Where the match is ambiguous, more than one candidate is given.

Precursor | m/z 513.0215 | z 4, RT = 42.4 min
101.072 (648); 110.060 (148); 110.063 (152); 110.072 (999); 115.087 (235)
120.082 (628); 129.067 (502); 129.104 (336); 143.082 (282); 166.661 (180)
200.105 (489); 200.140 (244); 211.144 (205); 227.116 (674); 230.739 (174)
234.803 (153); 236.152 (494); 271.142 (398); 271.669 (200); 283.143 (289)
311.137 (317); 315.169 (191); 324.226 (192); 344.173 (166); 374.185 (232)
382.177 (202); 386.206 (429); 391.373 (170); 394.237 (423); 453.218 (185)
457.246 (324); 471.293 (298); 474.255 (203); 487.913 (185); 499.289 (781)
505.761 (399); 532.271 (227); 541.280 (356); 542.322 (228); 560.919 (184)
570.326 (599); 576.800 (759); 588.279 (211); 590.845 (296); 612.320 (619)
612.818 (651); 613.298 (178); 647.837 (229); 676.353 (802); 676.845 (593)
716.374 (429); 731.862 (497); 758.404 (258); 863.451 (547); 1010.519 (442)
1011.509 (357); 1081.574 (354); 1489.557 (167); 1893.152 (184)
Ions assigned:
| m/z | ion |
|---|---|
| 227.116 | y(2)+ |
| 374.185 | y(3)+ |
| 588.279 | y(5)+ |
| 716.374 | y(6)+ |
| 863.451 | y(7)+ |
| 1010.519 | y(8)+ |
| 505.761 | y(8)++ |
| 541.280 | y(9)++ |
| 576.800 | y(10)++ |
| 612.320 | y(11)++ |
| 647.837 | y(12)++ |
| 676.353 | y(13)++ |
| 200.140 | b(2)+ |
| 315.169 | b(3)+ |
| 386.206 | b(4)+ |
| 499.289 | b(5)+ |
| 570.326 | b(6)+ |
| 532.271 | y(9)-H2O++ |
| 731.862 | y(14)-NH3++ |
| 471.293 | a(5)+ |
| 115.087 | int(AA-CO) |
| 129.067 | int(GA) |
| 143.082 | int(AA) |
| 200.105 | int(AQ) |
| 271.142 | int(GAAA) |
| 101.072 | imm Q |
| 110.072 | imm H |
| 120.082 | imm F |
| 612.818 | y(11)++ iso1 |
Best match: AKDAIAQGAAAAFFKDVFHA
Confidence: 99%
Competing matches: nothing close
PTMs: none | Elemental formula: C95H141N25O26 | Calculated mass: 2048.0480 Da | Mass error: +4.4 ppm | Bonds covered: 16 of 19 | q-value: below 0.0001 | Observed mass: 2048.057 Da

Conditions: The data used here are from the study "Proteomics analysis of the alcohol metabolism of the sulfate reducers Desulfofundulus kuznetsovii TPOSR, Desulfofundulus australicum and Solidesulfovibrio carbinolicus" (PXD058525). Sample details: material: cells; genotype: wild type; treatment: electron donor: methanol; dose: 20 mM; medium: sulfate basal medium with cobalt and vitamin B12; time: mid-exponential phase. Proteolysis: trypsin. Spectra from Orbitrap Exploris 480, fragmentation method HCD.